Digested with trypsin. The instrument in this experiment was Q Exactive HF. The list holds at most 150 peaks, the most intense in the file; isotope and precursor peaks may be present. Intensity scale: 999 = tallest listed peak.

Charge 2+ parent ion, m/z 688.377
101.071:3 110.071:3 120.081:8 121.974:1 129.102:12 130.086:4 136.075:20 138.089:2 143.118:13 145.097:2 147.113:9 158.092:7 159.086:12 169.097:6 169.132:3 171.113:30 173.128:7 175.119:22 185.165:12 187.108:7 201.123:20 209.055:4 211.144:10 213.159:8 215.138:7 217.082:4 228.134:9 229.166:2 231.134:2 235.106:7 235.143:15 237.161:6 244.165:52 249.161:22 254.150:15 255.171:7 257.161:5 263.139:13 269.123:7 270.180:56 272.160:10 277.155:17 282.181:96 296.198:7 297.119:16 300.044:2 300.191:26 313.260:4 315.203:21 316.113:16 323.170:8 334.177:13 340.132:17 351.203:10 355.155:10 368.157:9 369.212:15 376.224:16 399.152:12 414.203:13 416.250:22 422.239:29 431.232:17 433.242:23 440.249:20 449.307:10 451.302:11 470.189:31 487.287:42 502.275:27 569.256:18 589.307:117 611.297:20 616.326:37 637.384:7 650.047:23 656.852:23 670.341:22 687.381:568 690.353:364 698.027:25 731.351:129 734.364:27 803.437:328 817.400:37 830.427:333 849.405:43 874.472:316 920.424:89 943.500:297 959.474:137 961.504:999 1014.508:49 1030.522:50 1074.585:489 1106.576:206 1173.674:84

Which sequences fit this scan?
GLVYLVDEATAPK, probability 0.99

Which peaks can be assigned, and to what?
  147.113 y1
  244.165 y2
  315.203 y3
  416.250 y4
  487.287 y5
  616.326 y6
  731.351 y7
  830.427 y8
  943.500 y9
  1106.576 y10
  171.113 b2
  270.180 b3
  433.242 b4
  129.102 y1-H2O
  130.086 y1-NH3
  143.118 a2
  316.113 int DEA
  376.224 int LVY
  136.075 imm(Y)

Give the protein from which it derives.
D-lactate dehydrogenase (cytochrome) (CHLRE_06g288700v5, A8J2E9), residues 1074 to 1086 (not unique: other genes encoding it, 1).